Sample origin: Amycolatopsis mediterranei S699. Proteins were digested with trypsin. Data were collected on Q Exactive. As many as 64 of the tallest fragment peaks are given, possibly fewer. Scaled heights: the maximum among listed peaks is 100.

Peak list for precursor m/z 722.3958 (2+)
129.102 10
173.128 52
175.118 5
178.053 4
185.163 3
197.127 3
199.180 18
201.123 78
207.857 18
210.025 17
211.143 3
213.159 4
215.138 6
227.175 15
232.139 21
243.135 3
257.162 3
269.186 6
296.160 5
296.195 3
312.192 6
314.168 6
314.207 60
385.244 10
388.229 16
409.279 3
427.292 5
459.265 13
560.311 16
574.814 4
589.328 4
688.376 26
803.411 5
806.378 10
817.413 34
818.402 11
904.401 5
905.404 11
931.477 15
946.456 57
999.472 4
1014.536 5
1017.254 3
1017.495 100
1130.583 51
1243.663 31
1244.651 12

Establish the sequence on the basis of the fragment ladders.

The precursor appears at m/z 722.3958 with charge 2+; its neutral mass is 1442.777 Da.

The y ions, taken from the C-terminus, build up from water plus a proton (19.018):
y1 175.118: +156.100 = R
y2 232.139: +57.021 = G
y? 388.229: +156.090 = a gap, perhaps R, or G + V
y? 459.265: +71.036 = A
y? 560.311: +101.046 = T
y? 688.376: +128.065 = Q
y? 817.413: +129.037 = E
y? 946.456: +129.043 = E
y? 1017.495: +71.039 = A
y? 1130.583: +113.088 = L/I
y? 1243.663: +113.080 = L/I
Interval from the last y ion to the full peptide (MH+): 200.12 = a gap, perhaps L/I + S, or T + V

From a start of one proton (1.007), the b ions read from the N-terminal end:
b2 201.123: +200.116 = a gap, perhaps L/I + S, or T + V
b3 314.207: +113.084 = L/I
b4 427.292: +113.085 = L/I

What the steps support is <200.116>LLAEEQTA<156.090>GR; they leave the rest open. I and L are not distinguished.

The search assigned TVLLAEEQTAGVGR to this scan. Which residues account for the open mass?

200.116 Da is TV, whose residues add up to 200.116.
156.090 Da is GV, whose residues add up to 156.090.
The whole peptide comes to 1442.773 Da, against 1442.777 measured.

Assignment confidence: very high
What each peak is: 1017.50: y10, 201.12: b2, 314.21: b3, 946.46: y9, 173.13: a2, 1130.58: y11, 817.41: y8, 1243.66: y12, 688.38: y7, 232.14: y2, 199.18: int. LL-CO, 388.23: y4, 560.31: y6, 227.18: int. LL, 459.27: y5, 314.17: int. LAE, 296.16: int. LAE-H2O, 175.12: y1, 427.29: b4, 213.16: int. VL, 999.47: y10-H2O, 296.20: b3-H2O, 409.28: b4-H2O, 185.16: int. VL-CO